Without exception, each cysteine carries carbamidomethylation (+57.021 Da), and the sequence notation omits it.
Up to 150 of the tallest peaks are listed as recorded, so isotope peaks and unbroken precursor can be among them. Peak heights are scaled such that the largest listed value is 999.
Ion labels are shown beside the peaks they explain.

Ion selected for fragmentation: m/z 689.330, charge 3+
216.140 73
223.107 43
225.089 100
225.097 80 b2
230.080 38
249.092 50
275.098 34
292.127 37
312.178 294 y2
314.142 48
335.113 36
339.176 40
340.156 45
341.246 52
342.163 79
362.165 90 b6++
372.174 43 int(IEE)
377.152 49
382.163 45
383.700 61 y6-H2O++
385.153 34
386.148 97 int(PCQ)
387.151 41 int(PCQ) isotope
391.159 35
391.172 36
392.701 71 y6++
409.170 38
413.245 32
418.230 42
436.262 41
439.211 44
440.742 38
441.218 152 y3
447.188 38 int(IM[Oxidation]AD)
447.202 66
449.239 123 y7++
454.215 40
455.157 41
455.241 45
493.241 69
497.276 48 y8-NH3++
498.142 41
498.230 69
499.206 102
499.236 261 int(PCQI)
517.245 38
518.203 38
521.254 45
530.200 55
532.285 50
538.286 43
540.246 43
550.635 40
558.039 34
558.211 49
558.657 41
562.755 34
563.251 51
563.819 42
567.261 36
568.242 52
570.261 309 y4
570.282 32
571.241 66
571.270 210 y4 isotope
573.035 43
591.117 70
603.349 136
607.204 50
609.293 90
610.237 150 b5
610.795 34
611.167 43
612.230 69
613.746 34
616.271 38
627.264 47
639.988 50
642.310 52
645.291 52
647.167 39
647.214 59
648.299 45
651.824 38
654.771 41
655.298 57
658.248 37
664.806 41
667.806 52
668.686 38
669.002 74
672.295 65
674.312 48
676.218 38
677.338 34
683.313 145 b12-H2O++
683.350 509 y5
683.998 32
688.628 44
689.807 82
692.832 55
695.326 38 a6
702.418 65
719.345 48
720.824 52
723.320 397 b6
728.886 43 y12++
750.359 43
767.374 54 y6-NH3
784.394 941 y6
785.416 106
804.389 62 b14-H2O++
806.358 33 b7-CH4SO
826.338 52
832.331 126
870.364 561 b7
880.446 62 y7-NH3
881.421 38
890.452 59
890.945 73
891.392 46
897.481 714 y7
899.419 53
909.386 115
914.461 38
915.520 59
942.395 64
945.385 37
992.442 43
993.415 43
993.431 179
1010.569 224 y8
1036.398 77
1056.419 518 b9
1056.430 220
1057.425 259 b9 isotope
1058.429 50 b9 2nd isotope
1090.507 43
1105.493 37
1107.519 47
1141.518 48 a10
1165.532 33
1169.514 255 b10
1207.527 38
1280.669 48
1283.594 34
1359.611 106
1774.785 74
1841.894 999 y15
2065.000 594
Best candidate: SHPCQIM[Oxidation]ADILTIEEHR
How sure: 99%
Calculated monoisotopic mass: 2064.9721 Da | Protein: Ornithine carbamoyltransferase (argF, Q9A653)

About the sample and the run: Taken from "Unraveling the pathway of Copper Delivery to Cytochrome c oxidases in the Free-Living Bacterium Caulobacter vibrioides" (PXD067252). The sample comes from Caulobacter vibrioides NA1000. Experimental condition: strain: NA1000; material: whole cells. Protein cleavage by trypsin. Spectrometer: timsTOF Pro.